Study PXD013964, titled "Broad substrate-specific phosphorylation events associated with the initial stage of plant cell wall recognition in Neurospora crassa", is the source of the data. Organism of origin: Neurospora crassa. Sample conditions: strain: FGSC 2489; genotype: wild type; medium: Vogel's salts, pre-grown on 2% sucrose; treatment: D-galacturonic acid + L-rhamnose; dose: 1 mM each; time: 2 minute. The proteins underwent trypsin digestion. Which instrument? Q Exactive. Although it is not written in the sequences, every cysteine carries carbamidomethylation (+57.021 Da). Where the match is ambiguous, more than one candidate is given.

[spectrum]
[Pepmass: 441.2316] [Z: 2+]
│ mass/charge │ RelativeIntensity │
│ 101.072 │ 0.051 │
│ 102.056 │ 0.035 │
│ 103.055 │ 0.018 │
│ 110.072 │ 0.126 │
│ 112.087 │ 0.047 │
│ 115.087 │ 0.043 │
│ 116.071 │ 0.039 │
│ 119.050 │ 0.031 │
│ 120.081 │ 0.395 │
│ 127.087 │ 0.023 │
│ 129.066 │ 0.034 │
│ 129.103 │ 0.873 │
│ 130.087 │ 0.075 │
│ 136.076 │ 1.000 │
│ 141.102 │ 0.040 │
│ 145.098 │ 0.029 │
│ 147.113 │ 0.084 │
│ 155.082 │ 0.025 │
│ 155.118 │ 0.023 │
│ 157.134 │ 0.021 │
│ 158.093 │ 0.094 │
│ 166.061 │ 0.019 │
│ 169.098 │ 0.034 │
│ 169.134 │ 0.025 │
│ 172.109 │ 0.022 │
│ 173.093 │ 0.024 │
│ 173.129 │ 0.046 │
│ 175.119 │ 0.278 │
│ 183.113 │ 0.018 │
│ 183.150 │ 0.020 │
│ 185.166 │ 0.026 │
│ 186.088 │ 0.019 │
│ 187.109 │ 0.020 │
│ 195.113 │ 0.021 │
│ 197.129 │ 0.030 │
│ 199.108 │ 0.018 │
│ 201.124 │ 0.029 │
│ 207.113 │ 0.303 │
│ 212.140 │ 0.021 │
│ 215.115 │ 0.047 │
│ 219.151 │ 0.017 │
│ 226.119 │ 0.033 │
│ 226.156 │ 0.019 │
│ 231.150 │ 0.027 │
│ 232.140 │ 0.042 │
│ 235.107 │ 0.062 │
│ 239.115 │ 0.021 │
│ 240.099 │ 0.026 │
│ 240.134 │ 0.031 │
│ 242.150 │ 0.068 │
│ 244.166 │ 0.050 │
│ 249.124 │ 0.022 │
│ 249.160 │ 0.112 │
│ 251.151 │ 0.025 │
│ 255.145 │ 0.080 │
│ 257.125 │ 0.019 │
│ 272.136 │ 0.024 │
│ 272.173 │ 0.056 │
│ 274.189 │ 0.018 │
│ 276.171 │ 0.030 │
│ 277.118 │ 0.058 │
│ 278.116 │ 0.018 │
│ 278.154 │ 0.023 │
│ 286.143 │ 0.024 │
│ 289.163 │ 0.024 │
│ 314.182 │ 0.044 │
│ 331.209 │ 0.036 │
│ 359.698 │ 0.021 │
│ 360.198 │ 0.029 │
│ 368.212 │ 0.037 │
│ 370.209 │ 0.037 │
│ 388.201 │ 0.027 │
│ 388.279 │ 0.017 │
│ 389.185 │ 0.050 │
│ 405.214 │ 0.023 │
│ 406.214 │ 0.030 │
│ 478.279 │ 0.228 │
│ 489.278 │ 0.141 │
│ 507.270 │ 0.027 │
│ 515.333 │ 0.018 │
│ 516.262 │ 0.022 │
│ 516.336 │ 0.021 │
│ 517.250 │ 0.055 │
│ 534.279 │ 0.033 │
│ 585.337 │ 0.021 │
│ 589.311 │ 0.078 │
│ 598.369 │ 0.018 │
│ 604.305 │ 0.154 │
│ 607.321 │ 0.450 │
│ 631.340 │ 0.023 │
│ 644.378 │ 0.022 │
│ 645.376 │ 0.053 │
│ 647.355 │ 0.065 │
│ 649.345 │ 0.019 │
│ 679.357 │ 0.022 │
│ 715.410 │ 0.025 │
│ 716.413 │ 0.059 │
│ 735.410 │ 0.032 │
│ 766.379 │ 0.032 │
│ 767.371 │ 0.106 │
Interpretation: AYLQQMK (prob. 99%)
Modified residues: none
Formula: C39H64N10O11S
Monoisotopic mass: 880.4477 Da
Error: +1.1 ppm
Bond coverage: 5 of 6
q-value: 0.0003
Source protein: Polyamine acetyltransferase (NCU05291, Q7S907)
Protein's organism: Neurospora crassa
Order taken from the database: A1-Y2
Fragment ions:
147.113 → y1
278.154 → y2
406.214 → y3
534.279 → y4
647.355 → y5
235.107 → b2
604.305 → b5
129.103 → y1-18
130.087 → y1-17
388.201 → y3-18
389.185 → y3-17
516.262 → y4-18
517.250 → y4-17
207.113 → a2
370.209 → int(LQQ)
405.214 → int(YLQ)
101.072 → immonium Q
136.076 → immonium Y